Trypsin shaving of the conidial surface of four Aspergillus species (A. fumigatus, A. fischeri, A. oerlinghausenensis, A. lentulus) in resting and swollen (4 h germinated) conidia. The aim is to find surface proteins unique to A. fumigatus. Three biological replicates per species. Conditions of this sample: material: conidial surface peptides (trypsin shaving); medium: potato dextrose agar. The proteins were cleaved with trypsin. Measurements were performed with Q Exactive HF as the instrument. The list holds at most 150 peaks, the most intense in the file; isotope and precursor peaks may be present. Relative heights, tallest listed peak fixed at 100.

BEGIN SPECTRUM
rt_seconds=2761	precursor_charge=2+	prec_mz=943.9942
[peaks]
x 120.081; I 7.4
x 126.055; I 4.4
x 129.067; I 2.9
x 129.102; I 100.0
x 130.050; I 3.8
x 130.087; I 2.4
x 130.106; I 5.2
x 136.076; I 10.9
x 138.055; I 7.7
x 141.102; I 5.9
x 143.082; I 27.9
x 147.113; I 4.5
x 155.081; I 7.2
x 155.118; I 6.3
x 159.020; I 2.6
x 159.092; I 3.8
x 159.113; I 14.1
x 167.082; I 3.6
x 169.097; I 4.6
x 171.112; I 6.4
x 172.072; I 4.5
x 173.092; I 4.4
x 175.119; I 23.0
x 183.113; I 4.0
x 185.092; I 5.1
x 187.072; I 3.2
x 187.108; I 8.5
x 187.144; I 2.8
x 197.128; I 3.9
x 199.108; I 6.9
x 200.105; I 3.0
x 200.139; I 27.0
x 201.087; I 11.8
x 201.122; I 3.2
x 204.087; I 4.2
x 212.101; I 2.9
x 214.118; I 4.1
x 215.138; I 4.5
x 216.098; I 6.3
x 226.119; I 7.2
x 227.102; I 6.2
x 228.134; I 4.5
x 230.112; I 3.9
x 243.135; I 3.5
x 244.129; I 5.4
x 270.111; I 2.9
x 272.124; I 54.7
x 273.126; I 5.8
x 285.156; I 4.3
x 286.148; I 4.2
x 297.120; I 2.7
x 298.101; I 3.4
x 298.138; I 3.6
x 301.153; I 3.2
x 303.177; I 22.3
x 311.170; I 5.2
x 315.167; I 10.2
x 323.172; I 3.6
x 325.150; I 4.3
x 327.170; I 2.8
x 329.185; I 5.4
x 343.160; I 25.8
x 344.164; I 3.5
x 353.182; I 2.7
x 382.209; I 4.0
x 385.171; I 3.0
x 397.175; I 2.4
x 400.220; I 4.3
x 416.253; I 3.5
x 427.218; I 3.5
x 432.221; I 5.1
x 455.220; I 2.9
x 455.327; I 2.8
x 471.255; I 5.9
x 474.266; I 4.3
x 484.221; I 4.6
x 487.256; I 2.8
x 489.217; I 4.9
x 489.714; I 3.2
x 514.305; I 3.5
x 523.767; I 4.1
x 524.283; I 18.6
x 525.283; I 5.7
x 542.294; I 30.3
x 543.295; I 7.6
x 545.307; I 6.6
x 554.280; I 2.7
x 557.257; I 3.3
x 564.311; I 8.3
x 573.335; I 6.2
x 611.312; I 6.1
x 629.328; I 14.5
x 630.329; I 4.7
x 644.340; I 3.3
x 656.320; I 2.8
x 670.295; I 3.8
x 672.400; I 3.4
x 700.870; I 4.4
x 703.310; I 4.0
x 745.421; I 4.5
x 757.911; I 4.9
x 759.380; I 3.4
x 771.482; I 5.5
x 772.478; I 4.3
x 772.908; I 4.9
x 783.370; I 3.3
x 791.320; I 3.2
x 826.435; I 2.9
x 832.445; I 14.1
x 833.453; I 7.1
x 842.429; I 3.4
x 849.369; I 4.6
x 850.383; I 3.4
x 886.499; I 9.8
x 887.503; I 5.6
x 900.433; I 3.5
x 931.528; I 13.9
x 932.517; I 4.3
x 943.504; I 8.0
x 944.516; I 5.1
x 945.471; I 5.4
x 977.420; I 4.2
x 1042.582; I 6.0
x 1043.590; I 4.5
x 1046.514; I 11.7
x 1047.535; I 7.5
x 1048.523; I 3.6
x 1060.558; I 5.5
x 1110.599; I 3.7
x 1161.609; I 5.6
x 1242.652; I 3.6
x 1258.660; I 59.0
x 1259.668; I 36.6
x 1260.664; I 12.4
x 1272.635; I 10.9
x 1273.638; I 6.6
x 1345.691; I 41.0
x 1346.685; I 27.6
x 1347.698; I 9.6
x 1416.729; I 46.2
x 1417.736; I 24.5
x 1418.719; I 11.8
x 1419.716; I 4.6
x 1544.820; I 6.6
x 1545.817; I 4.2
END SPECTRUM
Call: AAEAKASPTEVSSILEQR
Confidence: confident, 99%
Lower-ranked matches: -
PTMs: none | Matched intensity: 58% | Measured neutral mass: 1885.974 Da
Assigned peaks: b(2) at 143.082, internal VS-CO at 159.113, internal SP-H2O at 167.082, internal VS-H2O at 169.097, internal PT-CO at 171.112, internal AE-CO at 173.092, y(1) at 175.119, internal SI-H2O at 183.113, internal SP at 185.092, internal VS at 187.108, internal PT at 199.108, internal AK at 200.139, internal AE at 201.087, internal SI at 201.122, internal LE-CO at 215.138, internal LE at 243.135, a(3) at 244.129, b(3) at 272.124, b(3) M+1 at 273.126, y(2)-NH3 at 286.148, y(2) at 303.177, a(4) at 315.167, b(4)-H2O at 325.150, b(4) at 343.160, b(4) M+1 at 344.164, internal AEAK at 400.220, internal PTEV at 427.218, y(3) at 432.221, b(5) at 471.255, b(6)-H2O at 524.283, b(6)-H2O M+1 at 525.283, b(6) at 542.294, b(6) M+1 at 543.295, y(4) at 545.307, b(7)-H2O at 611.312, b(7) at 629.328, b(7) M+1 at 630.329, y(6) at 745.421, y(14)^2 at 772.908, y(7) at 832.445, y(7) M+1 at 833.453, y(8) at 931.528, y(9) at 1060.558, y(10) at 1161.609, y(11) at 1258.660, y(11) M+1 at 1259.668, y(11) M+2 at 1260.664, y(12) at 1345.691, y(12) M+1 at 1346.685, y(12) M+2 at 1347.698, y(13) at 1416.729, y(13) M+1 at 1417.736, y(14) at 1544.820, y(14) M+1 at 1545.817